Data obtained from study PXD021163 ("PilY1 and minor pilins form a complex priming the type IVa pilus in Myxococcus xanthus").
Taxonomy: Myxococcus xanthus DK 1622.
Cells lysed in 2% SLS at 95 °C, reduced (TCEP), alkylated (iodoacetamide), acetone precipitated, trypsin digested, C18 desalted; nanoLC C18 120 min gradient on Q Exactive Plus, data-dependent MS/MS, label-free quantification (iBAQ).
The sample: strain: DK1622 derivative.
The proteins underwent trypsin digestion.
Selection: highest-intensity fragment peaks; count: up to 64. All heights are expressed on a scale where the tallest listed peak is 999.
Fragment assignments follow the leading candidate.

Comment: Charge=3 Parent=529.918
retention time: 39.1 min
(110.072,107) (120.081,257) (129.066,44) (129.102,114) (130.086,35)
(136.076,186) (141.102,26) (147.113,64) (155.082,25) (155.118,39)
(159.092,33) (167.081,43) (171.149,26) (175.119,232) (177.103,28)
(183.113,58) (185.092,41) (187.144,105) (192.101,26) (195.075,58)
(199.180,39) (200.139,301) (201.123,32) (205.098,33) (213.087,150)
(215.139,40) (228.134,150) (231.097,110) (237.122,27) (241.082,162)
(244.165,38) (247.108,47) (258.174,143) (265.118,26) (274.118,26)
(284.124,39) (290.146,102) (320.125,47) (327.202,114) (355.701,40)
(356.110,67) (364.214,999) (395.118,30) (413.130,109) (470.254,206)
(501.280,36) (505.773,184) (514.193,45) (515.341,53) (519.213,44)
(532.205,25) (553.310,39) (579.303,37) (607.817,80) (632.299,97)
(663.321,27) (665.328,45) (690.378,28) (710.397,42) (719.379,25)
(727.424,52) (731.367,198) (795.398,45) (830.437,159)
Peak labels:
364.21: y6^2
120.08: F immonium
175.12: y1
470.25: y8^2
505.77: y9^2
241.08: b2-H2O
213.09: int. PD
258.17: y4^2
231.10: a2
413.13: b4-H2O
607.82: y11^2
356.11: b3-H2O
515.34: y4
727.42: y6
320.13: int. DGF
665.33: y12^2
710.40: y6-NH3
185.09: int. PD-CO
355.70: y6-NH3^2
284.12: int. APD
553.31: int. PDAIR
579.30: y10^2
205.10: int. GF
177.10: int. GF-CO
Interpretation: EEDGFAPDPDAIRR (0.99)
PTMs: none
Theoretical neutral mass: 1586.7325 Da
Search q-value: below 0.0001
Neutral mass: 1586.732 Da
Order not fixed by the main ion series: P7-D8, P9-D10, A11-R13
Apparently also in the isolation window: NLVVLNDDR/2 at m/z 529.29, with b2 228.13, y2 290.15, b3 327.20, y4 519.21, y5 632.30, y6 731.37, y7 830.44